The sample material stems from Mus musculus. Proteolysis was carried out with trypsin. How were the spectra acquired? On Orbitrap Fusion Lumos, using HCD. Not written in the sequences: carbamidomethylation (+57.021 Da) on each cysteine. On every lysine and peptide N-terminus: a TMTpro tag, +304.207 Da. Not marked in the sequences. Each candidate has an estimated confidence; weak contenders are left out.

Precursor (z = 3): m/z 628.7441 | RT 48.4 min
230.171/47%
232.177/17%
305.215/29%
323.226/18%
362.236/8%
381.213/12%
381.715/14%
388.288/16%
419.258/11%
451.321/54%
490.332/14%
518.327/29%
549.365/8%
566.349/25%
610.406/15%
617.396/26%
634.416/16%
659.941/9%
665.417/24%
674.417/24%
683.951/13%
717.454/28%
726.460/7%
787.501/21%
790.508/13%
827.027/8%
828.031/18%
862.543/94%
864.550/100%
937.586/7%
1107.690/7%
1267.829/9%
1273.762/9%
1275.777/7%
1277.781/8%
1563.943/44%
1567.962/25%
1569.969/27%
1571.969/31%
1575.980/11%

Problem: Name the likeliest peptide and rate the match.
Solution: GGVVGIKVDK (0.99)

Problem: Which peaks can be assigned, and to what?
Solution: 305.22 is cleaved tag | 362.24 is b1 | 419.26 is b2 | 451.32 is y1 | 490.33 is a3 | 518.33 is b3 | 549.37 is y4^2 | 566.35 is y2 | 610.41 is b7^2 | 617.40 is b4 | 634.42 is y6^2 | 659.94 is b8^2 | 665.42 is y3 | 674.42 is b5 | 683.95 is y7^2 | 717.45 is b9^2 | 787.50 is b6 | 1267.83 is y6

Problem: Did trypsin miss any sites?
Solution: Missed cleavage count: 1; located after K7.